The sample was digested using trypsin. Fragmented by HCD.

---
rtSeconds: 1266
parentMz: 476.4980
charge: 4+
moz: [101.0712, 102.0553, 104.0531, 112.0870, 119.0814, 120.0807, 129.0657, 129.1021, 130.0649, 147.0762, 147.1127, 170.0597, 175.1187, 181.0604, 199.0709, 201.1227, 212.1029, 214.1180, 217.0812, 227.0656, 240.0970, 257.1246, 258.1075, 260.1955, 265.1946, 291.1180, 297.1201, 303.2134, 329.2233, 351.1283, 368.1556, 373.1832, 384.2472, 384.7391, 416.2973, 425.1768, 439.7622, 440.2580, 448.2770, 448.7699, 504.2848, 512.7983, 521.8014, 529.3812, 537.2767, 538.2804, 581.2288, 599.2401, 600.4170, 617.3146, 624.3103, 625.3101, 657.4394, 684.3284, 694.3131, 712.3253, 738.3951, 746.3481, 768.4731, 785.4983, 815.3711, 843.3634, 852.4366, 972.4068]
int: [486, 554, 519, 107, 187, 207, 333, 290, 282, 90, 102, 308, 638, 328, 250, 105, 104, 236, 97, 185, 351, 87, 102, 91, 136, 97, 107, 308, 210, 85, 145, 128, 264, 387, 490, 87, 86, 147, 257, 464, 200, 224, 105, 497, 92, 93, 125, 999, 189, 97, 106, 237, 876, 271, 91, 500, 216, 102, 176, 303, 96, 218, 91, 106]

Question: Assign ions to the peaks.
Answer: y1+ = 175.1187, y2+ = 303.2134, y3+ = 416.2973, y4+ = 529.3812, y4++ = 265.1946, y5+ = 600.4170, y6+ = 657.4394, y6++ = 329.2233, y7+ = 785.4983, y9++ = 521.8014, y7-NH3+ = 768.4731, y7-NH3++ = 384.7391, y8-NH3++ = 448.7699, y9-H2O++ = 512.7983, b2-H2O+ = 227.0656, b5-H2O+ = 599.2401, b6-H2O+ = 712.3253, b7-H2O+ = 843.3634, b8-H2O+ = 972.4068, a1+ = 102.0553, a2+ = 217.0812, int GA = 129.0657, int EQ-H2O = 240.0970, int QQ = 257.1246, int EQ = 258.1075, int SER = 373.1832, imm Q = 101.0712, imm M = 104.0531, imm R-NH3 = 112.0870

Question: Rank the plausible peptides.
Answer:
- EDSERLMEQQGALLKR | almost certain

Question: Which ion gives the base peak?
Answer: mz=599.2401; ion=b5-H2O+; description=the first 5 residues (EDSER), charge 1+ after loss of water